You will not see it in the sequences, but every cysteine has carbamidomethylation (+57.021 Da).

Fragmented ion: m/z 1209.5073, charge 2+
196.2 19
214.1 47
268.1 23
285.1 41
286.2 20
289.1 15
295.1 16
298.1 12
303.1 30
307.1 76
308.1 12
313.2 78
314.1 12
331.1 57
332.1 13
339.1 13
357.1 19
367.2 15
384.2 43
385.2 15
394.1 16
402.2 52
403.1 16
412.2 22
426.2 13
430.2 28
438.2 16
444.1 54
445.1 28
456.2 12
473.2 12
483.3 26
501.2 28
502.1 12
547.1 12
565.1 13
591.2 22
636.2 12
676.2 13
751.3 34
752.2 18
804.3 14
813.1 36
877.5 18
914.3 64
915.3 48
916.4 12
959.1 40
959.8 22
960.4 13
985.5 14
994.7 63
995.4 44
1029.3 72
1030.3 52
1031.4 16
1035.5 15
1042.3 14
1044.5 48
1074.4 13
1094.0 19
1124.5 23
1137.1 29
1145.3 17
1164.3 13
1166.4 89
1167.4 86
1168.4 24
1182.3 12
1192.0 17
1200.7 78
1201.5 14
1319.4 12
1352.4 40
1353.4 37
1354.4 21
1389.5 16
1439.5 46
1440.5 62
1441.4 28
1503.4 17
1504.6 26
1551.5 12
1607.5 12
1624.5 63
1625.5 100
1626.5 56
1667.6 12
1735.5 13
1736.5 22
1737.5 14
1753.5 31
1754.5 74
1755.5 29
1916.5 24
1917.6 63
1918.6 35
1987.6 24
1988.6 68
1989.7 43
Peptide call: GSSVVAYEGQSWHDYCFHCK as its M+1 isotope, uncertain or GSSVVAYEGQ[+0.9840]SWHDYCFHCK, outside chance
Either deamidation, or the instrument picked a heavier isotope.
Measured neutral mass: 2417.000 Da (M+1 peak)
Assigned peaks (top candidate):
214.1 → b(3)-H2O
289.1 → y(2)-H2O
303.1 → a(4)
307.1 → y(2)
313.2 → b(4)-H2O
331.1 → b(4)
402.2 → a(5)
412.2 → b(5)-H2O
426.2 → y(3)-H2O
430.2 → b(5)
444.1 → y(3)
473.2 → a(6)
483.3 → b(6)-H2O
501.2 → b(6)
502.1 → b(6) M+1
591.2 → y(4)
636.2 → a(7)
751.3 → y(5)
752.2 → y(5) M+1
813.1 → y(12)^2
877.5 → y(13)^2
914.3 → y(6)
915.3 → y(6) M+1
959.1 → y(14)^2
960.4 → b(10)-H2O
994.7 → y(15)^2
1029.3 → y(7)
1030.3 → y(7) M+1
1137.1 → y(18)^2
1166.4 → y(8)
1352.4 → y(9)
1353.4 → y(9) M+1
1439.5 → y(10)
1503.4 → b(14)
1607.5 → y(12)-NH3
1624.5 → y(12)
1753.5 → y(13)
1987.6 → y(15)

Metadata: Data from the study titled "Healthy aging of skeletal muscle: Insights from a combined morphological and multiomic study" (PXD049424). Sample from Homo sapiens. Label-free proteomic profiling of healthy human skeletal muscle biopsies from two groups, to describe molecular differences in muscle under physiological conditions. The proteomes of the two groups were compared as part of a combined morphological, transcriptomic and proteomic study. Experimental condition: material: skeletal muscle biopsy; clinical group: healthy (no neuromuscular disorder); extract: whole tissue protein lysate, tryptic digest. Digestion enzyme: trypsin. Which instrument and fragmentation? Orbitrap Fusion Lumos and HCD. Expect fragment mass errors of up to 0.5 m/z.